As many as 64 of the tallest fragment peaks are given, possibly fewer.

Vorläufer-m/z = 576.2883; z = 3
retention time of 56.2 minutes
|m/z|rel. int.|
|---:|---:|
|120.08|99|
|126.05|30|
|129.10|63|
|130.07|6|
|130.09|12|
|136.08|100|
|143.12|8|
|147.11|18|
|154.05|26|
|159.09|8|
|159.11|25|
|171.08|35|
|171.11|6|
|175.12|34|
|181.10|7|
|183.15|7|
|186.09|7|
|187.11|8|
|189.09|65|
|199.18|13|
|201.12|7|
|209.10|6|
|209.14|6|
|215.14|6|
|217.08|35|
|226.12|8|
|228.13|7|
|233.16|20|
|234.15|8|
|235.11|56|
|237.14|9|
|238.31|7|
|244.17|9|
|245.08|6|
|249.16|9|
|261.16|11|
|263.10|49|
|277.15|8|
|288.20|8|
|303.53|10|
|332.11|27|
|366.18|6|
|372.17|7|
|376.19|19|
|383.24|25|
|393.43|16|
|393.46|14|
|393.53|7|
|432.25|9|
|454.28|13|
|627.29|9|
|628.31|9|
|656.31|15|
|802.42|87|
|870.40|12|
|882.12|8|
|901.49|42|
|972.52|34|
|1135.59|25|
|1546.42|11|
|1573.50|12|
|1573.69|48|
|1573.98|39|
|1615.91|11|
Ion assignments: 147.11 [y1], 383.24 [y3], 454.28 [y4], 802.42 [y7], 901.49 [y8], 972.52 [y9], 1135.59 [y10], 217.08 [b2], 332.11 [b3], 129.10 [y1-H2O], 130.09 [y1-NH3], 189.09 [a2], 143.12 [internal AV-CO], 171.11 [internal AV], 186.09 [internal GQ], 209.10 [internal AH], 209.14 [internal HV-CO], 228.13 [internal AVG], 233.16 [internal FI-CO], 235.11 [internal YA], 237.14 [internal HV], 245.08 [internal ED], 249.16 [internal IY-CO], 261.16 [internal FI], 263.10 [internal DF], 277.15 [internal IY], 372.17 [internal YAH], 376.19 [internal DFI], 120.08 [imm(F)], 136.08 [imm(Y)]
Proposed sequence: SEDFIYAVGQYAHVK, near certain
Mods: none
Chemical formula: C80H115N19O24
Monoisotopic mass: 1725.8362 Da
Precursor mass error: +4.0 ppm
Backbone bonds with an ion: 9 of 14
Species: Schistosoma mansoni
Precursor neutral mass: 1725.843 Da
Stretches of unproven order: S1-E2, F4-I5, G9-Y11, H13-V14

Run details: Origin (species): Schistosoma mansoni. Sample conditions: material: esophageal fragment; time: adult, 45 days after mouse infection. The protease used was trypsin.